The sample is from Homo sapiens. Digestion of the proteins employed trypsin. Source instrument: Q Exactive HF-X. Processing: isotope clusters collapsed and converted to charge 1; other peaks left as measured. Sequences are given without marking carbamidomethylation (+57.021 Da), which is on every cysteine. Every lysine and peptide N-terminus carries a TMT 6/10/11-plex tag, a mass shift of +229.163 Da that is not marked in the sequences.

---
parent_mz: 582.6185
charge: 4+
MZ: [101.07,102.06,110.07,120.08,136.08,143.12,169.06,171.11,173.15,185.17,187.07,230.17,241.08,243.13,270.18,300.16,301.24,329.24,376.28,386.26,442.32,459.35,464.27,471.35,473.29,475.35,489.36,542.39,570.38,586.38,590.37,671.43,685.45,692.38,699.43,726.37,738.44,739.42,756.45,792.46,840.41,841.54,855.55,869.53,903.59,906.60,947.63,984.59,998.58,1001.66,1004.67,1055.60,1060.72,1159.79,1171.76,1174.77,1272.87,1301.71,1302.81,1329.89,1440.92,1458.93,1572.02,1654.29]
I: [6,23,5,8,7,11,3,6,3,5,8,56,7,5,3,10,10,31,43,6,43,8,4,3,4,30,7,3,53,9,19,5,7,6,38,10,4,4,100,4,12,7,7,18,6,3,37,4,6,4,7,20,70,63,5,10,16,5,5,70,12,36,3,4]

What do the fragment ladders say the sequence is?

Precursor (4+) at m/z 582.6185: neutral mass 2326.445 Da.

Reading the y ions from the C-terminus, with water plus a proton (19.018) as the start:
y1 376.28: +357.26 = K(+229.16)
y2 475.35: +99.07 = V
y3 590.37: +115.02 = D
y4 947.63: +357.26 = K(+229.16)
y5 1060.72: +113.09 = L/I
y6 1159.79: +99.07 = V
y7 1272.87: +113.08 = L/I
y8 1329.89: +57.02 = G
y9 1458.93: +129.04 = E
y10 1572.02: +113.09 = L/I
MH+ - last y ion: 755.43 = unidentified residues

b ladder as read from the N-terminus, with a proton (1.007) as the base:
b1 329.24: +328.23 = V with the terminal +229.16
b2 442.32: +113.08 = L/I
b3 570.38: +128.06 = Q
b4 699.43: +129.05 = E
b5 756.45: +57.02 = G
b6 869.53: +113.08 = L/I
b7 998.58: +129.05 = E
b8 1055.60: +57.02 = G

Record: peptide VIQEGLEGLVLKDVK, matched; mass 2326.444 Da, calculated. Caveat: nothing in these steps tells L from I.

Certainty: confident
Explained peaks: 756.45 is b5, 1060.72 is y5, 1329.89 is y8, 1159.79 is y6, 230.17 is whole tag, 570.38 is b3, 442.32 is b2, 376.28 is y1, 699.43 is b4, 947.63 is y4, 1458.93 is y9, 329.24 is b1, 475.35 is y2, 102.06 is imm. E, 1055.60 is b8, 590.37 is y3, 869.53 is b6, 1272.87 is y7, 1440.92 is y9-18, 143.12 is GL-28 internal, 301.24 is a1, 300.16 is EGL internal, 586.38 is LKD internal, 187.07 is EG internal, 685.45 is VLKD internal, 841.54 is a6, 998.58 is b7, 171.11 is GL internal, 101.07 is imm. Q, 671.43 is a4, 243.13 is LE internal, 473.29 is KD internal, 738.44 is b5-18, 739.42 is b5-17, 471.35 is LK internal, 169.06 is EG-18 internal, 542.39 is a3, 270.18 is GLV internal, 1572.02 is y10